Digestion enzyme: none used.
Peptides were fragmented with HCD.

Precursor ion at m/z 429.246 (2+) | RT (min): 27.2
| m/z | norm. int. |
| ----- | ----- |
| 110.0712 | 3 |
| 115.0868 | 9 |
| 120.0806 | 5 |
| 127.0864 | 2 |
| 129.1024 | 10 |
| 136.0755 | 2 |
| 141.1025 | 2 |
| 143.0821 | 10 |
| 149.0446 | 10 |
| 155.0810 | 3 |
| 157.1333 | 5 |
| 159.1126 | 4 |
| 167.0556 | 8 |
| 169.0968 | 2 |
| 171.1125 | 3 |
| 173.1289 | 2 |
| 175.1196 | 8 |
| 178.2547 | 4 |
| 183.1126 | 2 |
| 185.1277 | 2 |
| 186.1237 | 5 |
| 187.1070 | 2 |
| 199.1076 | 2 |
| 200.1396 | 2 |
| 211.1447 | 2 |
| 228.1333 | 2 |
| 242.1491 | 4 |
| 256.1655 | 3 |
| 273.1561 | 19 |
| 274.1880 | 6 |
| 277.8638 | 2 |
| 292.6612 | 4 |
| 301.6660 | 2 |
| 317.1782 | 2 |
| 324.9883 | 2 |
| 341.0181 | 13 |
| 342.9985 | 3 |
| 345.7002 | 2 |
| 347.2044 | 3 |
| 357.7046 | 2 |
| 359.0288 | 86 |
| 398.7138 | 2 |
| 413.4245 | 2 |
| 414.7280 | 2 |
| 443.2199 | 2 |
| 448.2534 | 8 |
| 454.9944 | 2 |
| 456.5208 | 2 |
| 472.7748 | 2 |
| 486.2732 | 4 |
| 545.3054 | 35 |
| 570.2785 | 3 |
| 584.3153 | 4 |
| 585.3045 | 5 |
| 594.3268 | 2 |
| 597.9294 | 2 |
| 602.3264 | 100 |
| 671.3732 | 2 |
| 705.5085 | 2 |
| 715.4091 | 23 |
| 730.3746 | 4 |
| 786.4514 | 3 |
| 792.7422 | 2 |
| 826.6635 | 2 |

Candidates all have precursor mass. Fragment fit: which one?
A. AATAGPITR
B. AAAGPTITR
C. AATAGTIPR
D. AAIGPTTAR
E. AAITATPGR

D. Ion types: b and y; matched: 4 for A, 4 for B, 4 for C, 11 for D and 7 for E.

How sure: very high
What each peak is:
175.12 y1
347.20 y3
448.25 y4
545.31 y5
273.16 y5++
602.33 y6
301.67 y6++
715.41 y7
786.45 y8
143.08 b2
256.17 b3
584.32 y6-H2O
585.30 y6-NH3
292.66 y6-H2O++
594.33 b7-H2O
115.09 a2
127.09 internal GP-CO
155.08 internal GP
157.13 internal AI-CO
171.11 internal IG
185.13 internal AI
199.11 internal PT
242.15 internal AIG